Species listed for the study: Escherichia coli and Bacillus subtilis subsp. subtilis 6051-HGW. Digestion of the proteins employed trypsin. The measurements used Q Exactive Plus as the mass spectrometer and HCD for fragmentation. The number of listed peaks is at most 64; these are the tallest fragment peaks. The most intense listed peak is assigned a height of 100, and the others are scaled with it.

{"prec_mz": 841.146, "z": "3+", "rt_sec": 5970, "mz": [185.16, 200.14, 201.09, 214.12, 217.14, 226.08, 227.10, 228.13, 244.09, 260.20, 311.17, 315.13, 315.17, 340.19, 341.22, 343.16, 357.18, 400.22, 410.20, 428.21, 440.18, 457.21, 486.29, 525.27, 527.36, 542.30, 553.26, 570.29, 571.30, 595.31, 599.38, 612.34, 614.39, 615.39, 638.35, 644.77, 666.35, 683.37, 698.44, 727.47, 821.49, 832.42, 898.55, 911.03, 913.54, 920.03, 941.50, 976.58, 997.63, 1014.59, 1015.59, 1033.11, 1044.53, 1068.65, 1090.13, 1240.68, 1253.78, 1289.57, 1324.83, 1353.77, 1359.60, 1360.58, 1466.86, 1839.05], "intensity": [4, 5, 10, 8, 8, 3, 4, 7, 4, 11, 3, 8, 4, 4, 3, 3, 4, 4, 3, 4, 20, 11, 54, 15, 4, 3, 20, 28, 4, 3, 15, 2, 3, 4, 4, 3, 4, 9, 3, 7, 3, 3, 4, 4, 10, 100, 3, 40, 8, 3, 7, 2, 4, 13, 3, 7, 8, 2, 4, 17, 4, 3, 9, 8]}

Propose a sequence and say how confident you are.
AAAENIIPTSTGAAK[Carbamidomethyl]AVSLVLPELK, probability 0.90

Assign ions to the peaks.
y18++: 920.03
y4: 486.29
y19++: 976.58
b6: 570.29
b6-NH3: 553.26
b5-NH3: 440.18
y5: 599.38
y10: 1068.65
b5: 457.21
y2: 260.20
int(AE): 201.09
b7: 683.37
b3: 214.12
int(AEN): 315.13
y9: 997.63
y18: 1839.05
y11: 1253.78
int(NI): 228.13
int(NI-CO): 200.14
int(LPE): 340.19
int(AENI): 428.21
y12: 1324.83
y18-H2O++: 911.03
y8: 898.55
int(EN): 244.09
int(ENI): 357.18
b7-NH3: 666.35
int(PE): 227.10
a4: 315.17
y21++: 1090.13
b4: 343.16
int(EN-H2O): 226.08
y6-NH3++: 341.22
y6: 698.44
a6: 542.30
y20++: 1033.11